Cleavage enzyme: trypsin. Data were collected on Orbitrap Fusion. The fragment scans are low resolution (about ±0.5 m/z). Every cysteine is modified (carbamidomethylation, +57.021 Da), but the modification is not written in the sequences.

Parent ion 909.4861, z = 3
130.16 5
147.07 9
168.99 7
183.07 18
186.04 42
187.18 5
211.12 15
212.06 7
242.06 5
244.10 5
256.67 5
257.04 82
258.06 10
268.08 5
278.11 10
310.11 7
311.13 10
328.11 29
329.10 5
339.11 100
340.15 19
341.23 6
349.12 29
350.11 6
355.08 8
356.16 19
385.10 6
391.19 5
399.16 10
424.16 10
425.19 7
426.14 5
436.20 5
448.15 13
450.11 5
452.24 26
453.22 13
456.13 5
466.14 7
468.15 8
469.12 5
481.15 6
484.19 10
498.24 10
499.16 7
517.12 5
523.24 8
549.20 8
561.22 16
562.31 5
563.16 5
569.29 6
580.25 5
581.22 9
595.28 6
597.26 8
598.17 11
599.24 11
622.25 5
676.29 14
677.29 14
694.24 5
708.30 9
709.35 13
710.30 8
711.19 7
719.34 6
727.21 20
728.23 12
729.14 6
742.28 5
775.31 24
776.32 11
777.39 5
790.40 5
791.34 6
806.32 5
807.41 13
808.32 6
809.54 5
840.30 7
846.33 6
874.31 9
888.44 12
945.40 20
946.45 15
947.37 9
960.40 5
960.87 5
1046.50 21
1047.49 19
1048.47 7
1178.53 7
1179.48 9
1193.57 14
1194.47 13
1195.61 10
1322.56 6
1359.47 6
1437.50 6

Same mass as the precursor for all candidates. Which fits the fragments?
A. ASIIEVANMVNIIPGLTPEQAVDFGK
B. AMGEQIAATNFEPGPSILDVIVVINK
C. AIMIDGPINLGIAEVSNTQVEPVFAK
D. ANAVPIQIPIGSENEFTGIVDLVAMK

D
A count of matched b and y ions gives 3 for A, 5 for B, 3 for C and 22 for D.

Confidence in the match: confident, 99%
Annotated peaks:
- y1, 147.07
- y2, 278.11
- y3, 349.12
- y4, 448.15
- y5, 561.22
- y6, 676.29
- y7, 775.31
- y8, 888.44
- y9, 945.40
- y10, 1046.50
- y11, 1193.57
- y11 2+, 597.26
- y12, 1322.56
- y18 2+, 960.40
- b2, 186.04
- b3, 257.04
- b4, 356.16
- b8, 807.41
- b12 2+, 581.22
- b2-NH3, 168.99
- b6-NH3, 549.20
- b8-NH3, 790.40
- a4, 328.11
- b4-NH3 or y6 2+, 339.11
- y3 isotope, 350.11
- y5 isotope, 562.31
- y7 isotope, 776.32
- b8 isotope, 808.32
- y9 isotope, 946.45
- y11 isotope, 1194.47